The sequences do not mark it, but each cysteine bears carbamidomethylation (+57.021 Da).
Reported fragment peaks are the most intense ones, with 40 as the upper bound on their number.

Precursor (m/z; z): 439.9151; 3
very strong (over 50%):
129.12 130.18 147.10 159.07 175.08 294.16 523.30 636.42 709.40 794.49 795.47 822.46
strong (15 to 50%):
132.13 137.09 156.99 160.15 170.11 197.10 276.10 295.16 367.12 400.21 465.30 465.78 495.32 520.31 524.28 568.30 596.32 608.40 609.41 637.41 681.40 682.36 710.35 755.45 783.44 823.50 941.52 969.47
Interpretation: DSWGRPVLLFK
Posterior probability: 90%
Modifications: none | Formula: C63H96N16O15 | Calculated mass: 1316.7241 Da | Error: -0.5 ppm | Matched intensity: 26% | Cleavages seen: 4 of 10 | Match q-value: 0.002 | Organism: Trichodesmium erythraeum | Measured neutral mass: 1316.723 Da
Annotation:
129.12  y(1)-H2O
147.10  y(1)
159.07  imm(W)
175.08  a(2)
276.10  y(2)-H2O
294.16  y(2)
465.30  y(8)^2
520.31  y(4)

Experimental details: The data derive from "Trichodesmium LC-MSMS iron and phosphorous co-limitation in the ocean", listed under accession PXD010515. The specimen is from Trichodesmium erythraeum IMS101. Sample details: strain: IMS101. enzyme=trypsin. Note that the instrument was Orbitrap Fusion. Fragments were measured at unit resolution, so match them within 0.5 m/z.